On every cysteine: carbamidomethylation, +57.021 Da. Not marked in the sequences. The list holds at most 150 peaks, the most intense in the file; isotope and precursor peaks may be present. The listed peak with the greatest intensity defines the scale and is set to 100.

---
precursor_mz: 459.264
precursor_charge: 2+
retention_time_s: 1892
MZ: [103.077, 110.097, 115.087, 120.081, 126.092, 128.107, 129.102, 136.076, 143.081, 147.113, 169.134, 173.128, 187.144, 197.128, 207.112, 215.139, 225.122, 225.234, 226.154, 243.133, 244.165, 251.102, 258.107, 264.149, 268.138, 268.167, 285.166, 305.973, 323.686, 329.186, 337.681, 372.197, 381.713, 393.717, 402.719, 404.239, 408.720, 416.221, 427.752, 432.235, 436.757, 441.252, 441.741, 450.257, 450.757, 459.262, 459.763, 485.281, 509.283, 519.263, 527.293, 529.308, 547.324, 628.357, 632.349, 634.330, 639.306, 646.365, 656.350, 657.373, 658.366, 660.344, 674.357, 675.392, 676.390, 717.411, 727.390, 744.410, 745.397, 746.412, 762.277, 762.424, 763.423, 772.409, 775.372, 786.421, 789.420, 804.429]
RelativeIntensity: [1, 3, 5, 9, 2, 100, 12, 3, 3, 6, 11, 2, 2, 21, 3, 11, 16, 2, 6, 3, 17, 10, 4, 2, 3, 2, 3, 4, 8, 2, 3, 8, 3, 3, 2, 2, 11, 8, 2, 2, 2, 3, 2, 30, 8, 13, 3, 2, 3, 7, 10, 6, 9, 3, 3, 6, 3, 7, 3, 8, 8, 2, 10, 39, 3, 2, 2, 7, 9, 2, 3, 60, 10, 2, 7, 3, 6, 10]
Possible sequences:
#1 [Acetyl]-LSQRFPK [0.80]
Measured neutral mass: 916.513 Da
Fragment annotation:
- immonium F, 120.081
- a1, 128.107
- y1-H2O, 129.102
- y1, 147.113
- a2, 215.139
- b2-H2O, 225.122
- y2-H2O, 226.154
- b2, 243.133
- y2, 244.165
- b4 2+, 264.149
- int. QR, 285.166
- b5 2+, 337.681
- int. SQR, 372.197
- y6 2+, 381.713
- int. QRF, 432.235
- prec-H2O 2+, 450.257
- prec-H2O 2+ isotope, 450.757
- prec 2+, 459.262
- prec 2+ isotope, 459.763
- b4-H2O, 509.283
- int. SQRF, 519.263
- b4, 527.293
- a5, 646.365
- b5-H2O, 656.350
- y5-NH3, 658.366
- b5, 674.357
- y5, 675.392
- y5 isotope, 676.390
- y6-H2O, 744.410
- y6-NH3, 745.397
- y6, 762.424
- y6 isotope, 763.423

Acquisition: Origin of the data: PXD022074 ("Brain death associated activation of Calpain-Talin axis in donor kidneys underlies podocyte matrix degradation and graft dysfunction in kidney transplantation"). Organism(s): Homo sapiens. Sample details: run type: fraction series; material: kidney cortex biopsy, pooled; fraction: gel slice 11. The proteins were cleaved with trypsin. Acquisition instrument: Q Exactive HF.